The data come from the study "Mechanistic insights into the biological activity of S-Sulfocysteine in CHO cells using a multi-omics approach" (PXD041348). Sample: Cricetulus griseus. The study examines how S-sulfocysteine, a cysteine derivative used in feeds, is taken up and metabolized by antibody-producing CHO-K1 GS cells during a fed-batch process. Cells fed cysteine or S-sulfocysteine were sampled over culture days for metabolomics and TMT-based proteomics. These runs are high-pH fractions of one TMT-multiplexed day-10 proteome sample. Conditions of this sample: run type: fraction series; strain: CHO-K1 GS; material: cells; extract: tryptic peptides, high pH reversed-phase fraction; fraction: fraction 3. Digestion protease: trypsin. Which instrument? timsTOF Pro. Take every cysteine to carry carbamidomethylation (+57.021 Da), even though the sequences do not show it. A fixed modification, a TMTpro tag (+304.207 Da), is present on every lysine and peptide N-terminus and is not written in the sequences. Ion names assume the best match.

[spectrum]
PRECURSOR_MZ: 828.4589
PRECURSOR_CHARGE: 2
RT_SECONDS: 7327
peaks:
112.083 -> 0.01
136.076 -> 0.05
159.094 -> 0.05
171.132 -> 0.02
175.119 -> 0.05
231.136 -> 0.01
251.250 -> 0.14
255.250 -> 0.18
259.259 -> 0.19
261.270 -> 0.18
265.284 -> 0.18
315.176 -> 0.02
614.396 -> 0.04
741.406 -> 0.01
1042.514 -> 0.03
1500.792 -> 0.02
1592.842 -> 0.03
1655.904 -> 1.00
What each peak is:
y1 +R	175.119
y5	614.396
b4	741.406
b6 +WD	1042.514
prec	1655.904
Imm-Y	136.076
Imm-W	159.094
Possible identities:
#1 SVYSWDIVVQR (high, 90%)
PTMs: only the fixed ones; Formula: C70[13C]7H119N17[15N]2O21; Calculated mass: 1654.9003 Da; Explained intensity: 56%; Residues the ladder does not order: S1-S4, W5-D6, I7-Q10